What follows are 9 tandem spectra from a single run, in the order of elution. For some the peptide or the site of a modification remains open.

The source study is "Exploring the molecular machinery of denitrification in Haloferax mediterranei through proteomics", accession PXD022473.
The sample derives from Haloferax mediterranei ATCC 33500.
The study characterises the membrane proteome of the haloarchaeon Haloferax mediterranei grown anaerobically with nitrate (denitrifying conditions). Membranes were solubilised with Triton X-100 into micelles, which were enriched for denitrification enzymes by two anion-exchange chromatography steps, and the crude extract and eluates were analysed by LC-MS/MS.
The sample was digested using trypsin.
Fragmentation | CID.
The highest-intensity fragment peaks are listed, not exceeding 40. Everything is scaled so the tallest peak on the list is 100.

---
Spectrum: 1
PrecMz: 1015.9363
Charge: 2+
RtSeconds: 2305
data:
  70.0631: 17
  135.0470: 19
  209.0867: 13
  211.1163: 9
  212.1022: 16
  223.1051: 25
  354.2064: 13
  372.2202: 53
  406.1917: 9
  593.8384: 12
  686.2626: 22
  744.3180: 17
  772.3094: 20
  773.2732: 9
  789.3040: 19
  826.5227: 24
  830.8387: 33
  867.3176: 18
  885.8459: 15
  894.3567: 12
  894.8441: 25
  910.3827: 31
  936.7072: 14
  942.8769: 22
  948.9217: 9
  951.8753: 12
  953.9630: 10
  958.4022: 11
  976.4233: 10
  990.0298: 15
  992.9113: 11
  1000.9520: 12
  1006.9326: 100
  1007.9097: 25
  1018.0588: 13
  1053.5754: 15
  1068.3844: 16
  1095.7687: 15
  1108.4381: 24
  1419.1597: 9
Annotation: -
Putative peptide: unknown

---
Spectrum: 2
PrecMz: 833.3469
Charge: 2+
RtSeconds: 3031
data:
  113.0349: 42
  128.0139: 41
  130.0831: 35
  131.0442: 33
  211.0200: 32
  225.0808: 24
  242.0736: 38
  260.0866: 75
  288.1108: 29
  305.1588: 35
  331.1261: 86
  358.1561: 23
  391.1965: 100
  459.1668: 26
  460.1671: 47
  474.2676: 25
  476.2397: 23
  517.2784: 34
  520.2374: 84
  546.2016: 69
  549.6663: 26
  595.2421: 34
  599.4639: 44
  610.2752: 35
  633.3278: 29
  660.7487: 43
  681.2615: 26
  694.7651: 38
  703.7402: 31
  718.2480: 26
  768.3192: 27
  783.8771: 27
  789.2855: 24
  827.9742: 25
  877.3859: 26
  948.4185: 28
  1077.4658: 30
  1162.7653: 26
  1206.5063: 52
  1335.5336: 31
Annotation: 131.04: b1, 242.07: b2-H2O, 260.09: b2, 331.13: b3, 391.20: y3, 459.17: internal EAEE, 460.17: b4, 520.24: y4, 595.24: y10-NH3 2+, 633.33: y5, 718.25: b6, 768.32: y13 2+, 789.29: b7, 877.39: y7, 948.42: y8, 1077.47: y9, 1206.51: y10, 1335.53: y11
Putative peptide: [+43.0058]-SEAEEEADELESER
Confidence in the match: 90%
Mods: carbamylation on the N-terminus | Calculated mass: 1664.6649 Da | Matched intensity: 52% | Bonds covered: 10 of 13 | From protein: ATP synthase subunit H (atpH, I3R1C5) | Taxon: Haloferax mediterranei | Order not fixed by the main ion series: D8-E9, S12-R14

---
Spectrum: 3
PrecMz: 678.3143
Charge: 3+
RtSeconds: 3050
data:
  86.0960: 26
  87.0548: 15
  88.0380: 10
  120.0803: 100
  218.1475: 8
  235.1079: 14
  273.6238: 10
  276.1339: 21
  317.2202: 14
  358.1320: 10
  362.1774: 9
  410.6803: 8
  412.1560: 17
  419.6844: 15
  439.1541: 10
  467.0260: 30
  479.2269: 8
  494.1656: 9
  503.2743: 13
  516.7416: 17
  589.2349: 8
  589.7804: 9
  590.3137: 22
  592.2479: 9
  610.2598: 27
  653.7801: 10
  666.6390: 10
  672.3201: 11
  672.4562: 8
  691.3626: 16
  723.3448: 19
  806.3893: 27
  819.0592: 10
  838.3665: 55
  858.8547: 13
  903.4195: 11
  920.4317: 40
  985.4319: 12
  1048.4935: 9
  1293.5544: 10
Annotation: 86.10: L/I immonium, 87.05: N immonium, 88.04: D immonium, 120.08: F immonium, 218.15: y2, 276.13: internal FQ, 317.22: y3, 362.18: b7 2+, 410.68: b8-H2O 2+, 412.16: b4, 419.68: b8 2+, 503.27: y5, 589.78: y11-NH3 2+, 590.31: y6, 592.25: b6-H2O, 610.26: b6, 672.32: precursor-H2O 3+, 691.36: y7, 723.34: b7, 806.39: y8, 838.37: b8, 858.85: b16 2+, 903.42: y9-NH3, 920.43: y9, 985.43: b9, 1048.49: y10, 1293.55: y12-NH3
Putative peptide: [+43.0058]-GSHSPTLDFQNDTSGEVAK
Confidence in the match: 80%

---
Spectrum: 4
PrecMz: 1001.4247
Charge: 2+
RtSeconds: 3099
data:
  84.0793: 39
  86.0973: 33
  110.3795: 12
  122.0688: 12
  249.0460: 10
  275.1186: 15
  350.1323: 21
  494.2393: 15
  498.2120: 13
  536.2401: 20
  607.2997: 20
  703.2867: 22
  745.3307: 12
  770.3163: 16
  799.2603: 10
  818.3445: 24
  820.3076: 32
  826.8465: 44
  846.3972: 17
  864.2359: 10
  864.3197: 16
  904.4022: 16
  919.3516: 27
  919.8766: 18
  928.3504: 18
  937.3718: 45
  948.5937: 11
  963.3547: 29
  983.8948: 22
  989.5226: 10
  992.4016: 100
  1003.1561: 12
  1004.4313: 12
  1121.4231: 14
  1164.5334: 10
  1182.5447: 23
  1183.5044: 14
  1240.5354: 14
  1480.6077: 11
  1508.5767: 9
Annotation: 84.08: K-NH3 immonium, 86.10: L/I immonium, 350.13: b3, 607.30: y5, 770.32: y13 2+, 818.34: y14-NH3 2+, 820.31: b7, 826.85: y14 2+, 919.35: b16-H2O 2+, 928.35: b16 2+, 992.40: precursor-H2O 2+, 1121.42: b10, 1164.53: y10-H2O, 1480.61: a13, 1508.58: b13
Putative peptide: SFDIGYDGEDHHIMSEK and a sodium ion in place of a proton (+21.982 Da), position not fixed by the fragments
Confidence in the match: 35%

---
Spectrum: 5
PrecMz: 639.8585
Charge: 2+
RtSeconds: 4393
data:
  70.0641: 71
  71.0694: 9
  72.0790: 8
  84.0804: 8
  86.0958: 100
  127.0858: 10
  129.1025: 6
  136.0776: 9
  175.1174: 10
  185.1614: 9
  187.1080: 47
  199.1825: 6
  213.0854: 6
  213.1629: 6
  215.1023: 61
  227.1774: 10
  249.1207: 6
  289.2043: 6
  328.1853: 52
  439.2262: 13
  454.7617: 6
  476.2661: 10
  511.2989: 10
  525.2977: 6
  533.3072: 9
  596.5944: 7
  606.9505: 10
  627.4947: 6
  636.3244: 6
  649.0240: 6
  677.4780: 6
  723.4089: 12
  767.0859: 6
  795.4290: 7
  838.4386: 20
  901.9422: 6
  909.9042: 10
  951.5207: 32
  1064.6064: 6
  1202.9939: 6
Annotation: 72.08: V immonium, 86.10: L/I immonium, 136.08: Y immonium, 175.12: y1, 187.11: a2, 215.10: b2, 328.19: b3, 439.23: y3, 476.27: y7 2+, 723.41: y5, 838.44: y6, 951.52: y7, 1064.61: y8
Putative peptide: DVILDLK[+43.0058]TYR
Confidence in the match: 90%
Mods: carbamylation on K7 | Calculated mass: 1277.6980 Da | Matched intensity: 60% | Bonds covered: 6 of 9 | From protein: 4Fe-4S dicluster domain-containing protein (hdrD, I3R150) | Taxon: Haloferax mediterranei | Order not fixed by the main ion series: D1-V2, L6-K7, T8-Y9

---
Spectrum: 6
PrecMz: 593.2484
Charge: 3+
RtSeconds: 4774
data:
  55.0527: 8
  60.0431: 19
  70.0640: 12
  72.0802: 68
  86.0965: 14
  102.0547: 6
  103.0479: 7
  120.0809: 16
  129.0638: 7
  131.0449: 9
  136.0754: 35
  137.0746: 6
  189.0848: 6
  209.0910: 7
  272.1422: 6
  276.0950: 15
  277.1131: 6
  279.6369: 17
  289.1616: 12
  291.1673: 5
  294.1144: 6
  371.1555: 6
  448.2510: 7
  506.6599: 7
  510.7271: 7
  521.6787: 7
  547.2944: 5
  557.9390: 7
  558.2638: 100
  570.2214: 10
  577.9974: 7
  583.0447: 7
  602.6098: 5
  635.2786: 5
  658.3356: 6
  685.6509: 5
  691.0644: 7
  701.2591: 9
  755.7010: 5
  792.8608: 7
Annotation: 60.04: S immonium, 70.06: P immonium, 72.08: V immonium, 102.05: E immonium, 120.08: F immonium, 131.04: b1, 136.08: Y immonium, 276.10: b2-H2O, 279.64: y5 2+, 289.16: y2, 558.26: y5, 570.22: b4, 701.26: b5
Putative peptide: [+43.0058]-SYFEMMDSSVPGDNR
Confidence in the match: 40%

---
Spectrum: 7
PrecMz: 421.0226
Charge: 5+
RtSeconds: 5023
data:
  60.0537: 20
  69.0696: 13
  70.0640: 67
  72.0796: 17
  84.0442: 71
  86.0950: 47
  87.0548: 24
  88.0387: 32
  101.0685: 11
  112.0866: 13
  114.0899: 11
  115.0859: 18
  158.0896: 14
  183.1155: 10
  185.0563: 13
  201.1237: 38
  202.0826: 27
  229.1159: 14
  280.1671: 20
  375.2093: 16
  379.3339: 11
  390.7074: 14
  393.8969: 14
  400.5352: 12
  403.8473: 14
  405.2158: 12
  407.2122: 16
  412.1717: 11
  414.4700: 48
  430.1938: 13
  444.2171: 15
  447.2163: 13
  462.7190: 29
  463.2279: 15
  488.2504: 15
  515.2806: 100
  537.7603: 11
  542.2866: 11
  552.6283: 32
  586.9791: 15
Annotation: -
Putative peptide: not identified

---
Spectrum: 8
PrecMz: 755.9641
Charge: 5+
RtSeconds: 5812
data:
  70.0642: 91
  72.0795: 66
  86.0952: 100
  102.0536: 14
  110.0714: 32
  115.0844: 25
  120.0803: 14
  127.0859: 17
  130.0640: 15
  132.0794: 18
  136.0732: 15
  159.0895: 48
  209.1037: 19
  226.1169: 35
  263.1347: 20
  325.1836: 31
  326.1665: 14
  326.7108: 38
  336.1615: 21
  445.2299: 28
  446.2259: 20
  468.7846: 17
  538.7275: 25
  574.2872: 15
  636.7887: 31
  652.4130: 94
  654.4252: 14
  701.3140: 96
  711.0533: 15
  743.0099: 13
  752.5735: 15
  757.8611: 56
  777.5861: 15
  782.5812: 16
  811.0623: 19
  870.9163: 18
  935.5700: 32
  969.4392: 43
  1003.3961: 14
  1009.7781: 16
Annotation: 70.06: P immonium, 72.08: V immonium, 86.10: L/I immonium, 102.05: E immonium, 110.07: H immonium, 120.08: F immonium, 159.09: W immonium, 209.10: b2, 226.12: internal PQ, 326.71: y6 2+, 445.23: b4, 538.73: b11 2+, 636.79: b13 2+, 652.41: y6, 701.31: b14 2+, 757.86: b15 2+, 935.57: y9, 969.44: y18 2+
Putative peptide: HAVHPGESM[+15.9949]GGPVELPQVWAFSADDGDPSVPGPILR, carrying a potassium ion in place of a proton (+37.956 Da) at an undetermined site
Confidence in the match: 40%

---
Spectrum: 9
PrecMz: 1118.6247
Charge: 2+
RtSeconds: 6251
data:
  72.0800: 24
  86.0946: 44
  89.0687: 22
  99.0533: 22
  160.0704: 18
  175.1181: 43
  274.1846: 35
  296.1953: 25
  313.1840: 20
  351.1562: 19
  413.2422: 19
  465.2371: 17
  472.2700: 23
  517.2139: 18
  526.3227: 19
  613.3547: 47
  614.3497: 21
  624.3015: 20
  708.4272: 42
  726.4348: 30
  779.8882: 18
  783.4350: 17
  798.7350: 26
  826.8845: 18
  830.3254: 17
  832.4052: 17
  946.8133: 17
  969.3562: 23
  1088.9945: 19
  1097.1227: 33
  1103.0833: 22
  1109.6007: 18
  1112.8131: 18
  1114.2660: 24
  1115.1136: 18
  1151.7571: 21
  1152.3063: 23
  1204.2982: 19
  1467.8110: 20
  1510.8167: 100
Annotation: 72.08: V immonium, 86.09: L/I immonium, 175.12: y1, 274.18: y2, 313.18: internal QAL, 526.32: b5, 613.35: b6, 708.43: b7-H2O, 726.43: b7, 1510.82: y13
Putative peptide: LLIGESIPLDEEQALK[+43.0058]GIVR
Confidence in the match: 30%